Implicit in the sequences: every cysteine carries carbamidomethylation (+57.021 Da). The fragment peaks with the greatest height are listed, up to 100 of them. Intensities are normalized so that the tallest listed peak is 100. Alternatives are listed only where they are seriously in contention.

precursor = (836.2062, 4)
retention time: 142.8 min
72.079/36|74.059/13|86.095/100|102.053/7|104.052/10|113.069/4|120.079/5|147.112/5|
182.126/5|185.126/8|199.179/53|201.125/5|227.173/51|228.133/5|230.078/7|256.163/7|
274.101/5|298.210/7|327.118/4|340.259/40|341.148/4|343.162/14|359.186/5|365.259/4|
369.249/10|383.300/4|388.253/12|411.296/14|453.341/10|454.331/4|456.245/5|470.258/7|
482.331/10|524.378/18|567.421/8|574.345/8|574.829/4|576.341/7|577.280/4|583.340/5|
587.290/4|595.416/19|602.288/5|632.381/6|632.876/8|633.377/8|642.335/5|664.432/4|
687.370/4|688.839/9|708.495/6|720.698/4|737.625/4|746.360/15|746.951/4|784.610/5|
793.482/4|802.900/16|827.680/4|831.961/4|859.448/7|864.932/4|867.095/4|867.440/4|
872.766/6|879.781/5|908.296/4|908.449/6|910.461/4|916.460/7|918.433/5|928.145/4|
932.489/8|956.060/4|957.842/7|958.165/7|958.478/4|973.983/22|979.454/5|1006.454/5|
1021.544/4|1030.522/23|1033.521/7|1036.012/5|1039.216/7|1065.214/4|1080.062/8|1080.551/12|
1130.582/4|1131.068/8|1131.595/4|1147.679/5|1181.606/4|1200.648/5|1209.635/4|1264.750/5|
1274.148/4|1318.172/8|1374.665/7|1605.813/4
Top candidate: ILLLAALSEGTTVLDNLLDSEDIHYMLGALK
Match confidence: confident
Could also be: none in contention
Modifications: none
Share of listed intensity explained: 68%
Bond coverage: 21 of 30
Protein match: 3-phosphoshikimate 1-carboxyvinyltransferase (L484_025581, W9RXC5)
Position in protein: 110-140
Order not shown by the fragments: G10-T11, S20-I23, H24-Y25, M26-L27, G28-L30
Peak identities:
- 86.10: immonium L/I
- 199.18: a_2
- 227.17: b_2
- 340.26: b_3
- 72.08: immonium V
- 1030.52: y_18++
- 973.98: y_17++
- 595.42: b_6
- 524.38: b_5
- 802.90: y_14++
- 746.36: y_13++
- 343.16: int LDN
- 411.30: int LLLA
- 74.06: y_1++
- 388.25: y_4
- 369.25: int LLAA
- 453.34: b_4
- 104.05: immonium M
- 688.84: y_12++
- 932.49: y_8
- 567.42: a_6
- 1080.06: y_19++
- 185.13: int LA
- 916.46: y_16++
- 859.45: y_15++
- 298.21: int LLA
- 102.05: immonium E
- 1039.22: y_29+++
- 256.16: int LAA
- 230.08: int DN
- 708.50: b_7
- 632.38: y_6
- 274.10: int SEG
- 147.11: y_1
- 1264.75: b_13-H2O
- 228.13: int NL
- 456.25: int LDNL
- 201.13: int LS
- 1209.64: y_22++
- 1274.15: y_23++
- 831.96: prec-NH3++++
- 1130.58: y_20++

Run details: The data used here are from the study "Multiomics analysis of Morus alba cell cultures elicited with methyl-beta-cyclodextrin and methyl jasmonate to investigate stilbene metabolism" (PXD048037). The sample comes from Morus alba. Sample conditions: material: suspension culture cells; extract: total protein, phenol extraction, tryptic digest. The protein sample was treated with trypsin for digestion. Instrument: 6550 iFunnel Q-TOF LC/MS (fragmentation by CID).